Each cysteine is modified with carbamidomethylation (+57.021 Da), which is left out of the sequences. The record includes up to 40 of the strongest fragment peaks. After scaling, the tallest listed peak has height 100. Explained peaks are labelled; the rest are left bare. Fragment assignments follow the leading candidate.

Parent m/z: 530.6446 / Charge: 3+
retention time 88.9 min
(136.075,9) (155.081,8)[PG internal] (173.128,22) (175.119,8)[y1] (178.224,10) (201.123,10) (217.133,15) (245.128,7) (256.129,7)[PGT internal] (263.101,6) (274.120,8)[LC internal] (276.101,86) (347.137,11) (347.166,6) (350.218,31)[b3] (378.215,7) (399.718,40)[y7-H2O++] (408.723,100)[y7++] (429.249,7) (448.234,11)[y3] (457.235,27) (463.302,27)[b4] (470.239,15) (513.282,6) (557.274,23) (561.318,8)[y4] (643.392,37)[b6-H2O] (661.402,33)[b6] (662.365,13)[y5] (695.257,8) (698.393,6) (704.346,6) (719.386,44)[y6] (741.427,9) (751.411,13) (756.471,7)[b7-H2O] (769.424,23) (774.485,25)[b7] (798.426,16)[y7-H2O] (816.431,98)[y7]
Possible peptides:
1) LHVLPTLPGTLCLR	confident
Modified residues: only the fixed ones
Elemental formula: C72H124N20O18S
Precursor error: -0.2 ppm
Matched intensity: 61%
Cleavages seen: 9 of 13
Protein: Inhibin beta E chain (INHBE, P58166)
Residues: 128-141
Precursor neutral mass: 1588.912 Da
Termini: one end was not made by the enzyme

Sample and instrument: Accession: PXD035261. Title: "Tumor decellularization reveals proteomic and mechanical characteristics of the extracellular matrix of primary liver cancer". This sample is of Homo sapiens origin. The study characterizes the extracellular matrix of primary liver cancers (hepatocellular carcinoma and cholangiocarcinoma) by decellularizing tumor and adjacent liver tissue and profiling the matrix proteome, alongside mechanical testing. Tumor and adjacent non-tumor matrix scaffolds from patients were analyzed by label-free proteomics, some with repeat injections. Digested with trypsin. Run on Orbitrap Fusion Lumos, fragmented with HCD.